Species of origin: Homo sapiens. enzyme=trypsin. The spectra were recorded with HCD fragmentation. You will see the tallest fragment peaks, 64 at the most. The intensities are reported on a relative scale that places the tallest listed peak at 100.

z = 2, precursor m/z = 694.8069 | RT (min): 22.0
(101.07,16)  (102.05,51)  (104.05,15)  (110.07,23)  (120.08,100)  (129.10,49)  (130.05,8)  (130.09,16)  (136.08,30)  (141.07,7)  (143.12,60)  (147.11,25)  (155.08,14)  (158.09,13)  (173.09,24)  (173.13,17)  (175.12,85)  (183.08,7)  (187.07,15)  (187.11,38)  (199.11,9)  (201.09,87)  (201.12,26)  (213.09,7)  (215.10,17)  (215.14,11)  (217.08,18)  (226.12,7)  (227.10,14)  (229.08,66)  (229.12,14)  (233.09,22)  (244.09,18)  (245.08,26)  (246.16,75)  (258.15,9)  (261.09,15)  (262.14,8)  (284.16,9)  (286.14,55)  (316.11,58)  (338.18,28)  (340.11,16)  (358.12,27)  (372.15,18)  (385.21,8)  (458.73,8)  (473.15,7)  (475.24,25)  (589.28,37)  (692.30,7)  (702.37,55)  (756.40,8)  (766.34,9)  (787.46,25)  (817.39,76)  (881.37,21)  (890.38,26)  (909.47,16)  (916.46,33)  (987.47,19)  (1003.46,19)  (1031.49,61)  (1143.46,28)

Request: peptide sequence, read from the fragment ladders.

The precursor appears at m/z 694.8069 with charge 2+; its neutral mass is 1387.599 Da.

The y series is read from the C-terminus and starts from water plus a proton (19.018):
y1 175.12: +156.10 = R
y2 338.18: +163.06 = Y
y3 475.24: +137.06 = H
y4 589.28: +114.04 = N
y5 702.37: +113.09 = L/I
y6 817.39: +115.02 = D
y7 916.46: +99.07 = V
y8 1031.49: +115.03 = D
Taking the last y ion from MH+ leaves 357.12 = an unassigned stretch

b series (read from the N-terminus; start 1.007, a proton):
b2 229.08: +228.07 = maybe N + N
b3 358.12: +129.04 = E
b4 473.15: +115.03 = D

Together the steps give <228.07>EDVDLNHYR, with each open stretch written as its mass. Any L could be I.

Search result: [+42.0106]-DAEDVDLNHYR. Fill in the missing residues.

[+42.0106]-DA accounts for the 228.07 gap (calc. 228.075).
Total: 1387.600 Da calculated, 1387.599 Da from the precursor.

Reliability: confident, 99%
Explained peaks:
175.12 → y1 +R
338.18 → y2 +Y
475.24 → y3 +H
589.28 → y4 +N
702.37 → y5 +L
817.39 → y6 +D
916.46 → y7 +V
458.73 → y7++
1031.49 → y8 +D
229.08 → b2 +[+42.0106]-DA
358.12 → b3 +E
473.15 → b4 +D
158.09 → y1-NH3
340.11 → b3-H2O
130.05 → a1
201.09 → a2
316.11 → internal-AED
102.05 → E immonium
110.07 → H immonium
136.08 → Y immonium